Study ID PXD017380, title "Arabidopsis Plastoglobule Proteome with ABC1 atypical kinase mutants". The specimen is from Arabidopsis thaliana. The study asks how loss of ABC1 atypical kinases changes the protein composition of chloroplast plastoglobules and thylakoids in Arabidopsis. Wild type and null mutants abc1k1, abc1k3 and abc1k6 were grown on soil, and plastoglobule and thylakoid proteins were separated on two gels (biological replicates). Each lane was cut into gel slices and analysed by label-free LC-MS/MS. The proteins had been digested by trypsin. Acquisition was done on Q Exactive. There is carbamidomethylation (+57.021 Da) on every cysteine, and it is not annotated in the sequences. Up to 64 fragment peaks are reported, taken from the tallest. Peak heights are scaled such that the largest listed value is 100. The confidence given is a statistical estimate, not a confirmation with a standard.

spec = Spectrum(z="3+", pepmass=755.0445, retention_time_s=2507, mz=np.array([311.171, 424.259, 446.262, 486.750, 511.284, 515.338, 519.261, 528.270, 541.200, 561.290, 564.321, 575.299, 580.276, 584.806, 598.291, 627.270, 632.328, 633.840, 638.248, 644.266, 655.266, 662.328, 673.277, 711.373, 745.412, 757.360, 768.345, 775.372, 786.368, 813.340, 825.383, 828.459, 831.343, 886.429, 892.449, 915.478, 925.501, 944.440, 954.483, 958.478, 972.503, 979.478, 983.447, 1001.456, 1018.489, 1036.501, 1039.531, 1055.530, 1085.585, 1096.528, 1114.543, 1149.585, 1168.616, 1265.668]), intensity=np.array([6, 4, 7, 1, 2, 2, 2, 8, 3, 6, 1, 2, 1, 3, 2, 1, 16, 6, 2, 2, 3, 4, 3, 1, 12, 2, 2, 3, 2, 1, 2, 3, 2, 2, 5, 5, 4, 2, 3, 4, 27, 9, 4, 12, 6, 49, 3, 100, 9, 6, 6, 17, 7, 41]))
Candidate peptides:
- AVASISAGNDDLIGSM[Oxidation]IADAIDK, probability 0.99
Modifications: oxidation on M16
Chemical formula: C94H159N25O37S
Error: +3.0 ppm
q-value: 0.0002
Precursor neutral mass: 2262.112 Da
Matched peaks: 311.171 = b4-H2O | 424.259 = b5-H2O | 446.262 = y4 | 511.284 = b6-H2O | 561.290 = y5 | 575.299 = y11++ | 632.328 = y6 | 745.412 = y7 | 886.429 = b10 | 892.449 = y8 | 915.478 = y9-CH4SO | 972.503 = y10-CH4SO | 979.478 = y9 | 983.447 = b11-H2O | 1001.456 = b11 | 1018.489 = y10-H2O | 1036.501 = y10 | 1085.585 = y11-CH4SO | 1114.543 = b12 | 1149.585 = y11